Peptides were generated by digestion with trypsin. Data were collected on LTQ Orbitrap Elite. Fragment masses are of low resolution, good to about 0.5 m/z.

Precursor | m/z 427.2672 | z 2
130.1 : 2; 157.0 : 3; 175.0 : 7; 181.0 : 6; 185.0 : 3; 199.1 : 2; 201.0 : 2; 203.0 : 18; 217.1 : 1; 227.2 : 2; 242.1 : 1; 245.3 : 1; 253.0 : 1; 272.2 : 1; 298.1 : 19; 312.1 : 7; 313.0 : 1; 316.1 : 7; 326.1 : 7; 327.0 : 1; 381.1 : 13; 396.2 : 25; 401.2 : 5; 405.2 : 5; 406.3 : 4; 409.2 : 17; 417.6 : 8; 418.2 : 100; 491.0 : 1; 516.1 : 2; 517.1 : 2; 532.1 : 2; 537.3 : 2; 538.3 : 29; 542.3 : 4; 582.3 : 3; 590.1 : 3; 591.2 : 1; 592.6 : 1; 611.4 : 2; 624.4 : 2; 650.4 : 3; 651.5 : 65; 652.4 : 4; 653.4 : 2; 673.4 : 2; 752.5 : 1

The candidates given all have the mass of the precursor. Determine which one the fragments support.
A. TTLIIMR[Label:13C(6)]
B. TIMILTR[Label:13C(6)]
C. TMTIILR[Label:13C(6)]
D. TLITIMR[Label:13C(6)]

A fits best. Matching b and y ions: 10 for A, 3 for B, 3 for C and 5 for D.

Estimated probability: 0.98
Annotation: a2 = 175.0 | y1 = 181.0 | b2-H2O = 185.0 | b2 = 203.0 | b3-H2O = 298.1 | y2 = 312.1 | b3 = 316.1 | y5 2+ = 326.1 | a4 = 401.2 | precursor-H2O 2+ = 418.2 | y4 = 538.3 | b5 = 542.3 | y5 = 651.5 | y5 isotope = 652.4 | b6 = 673.4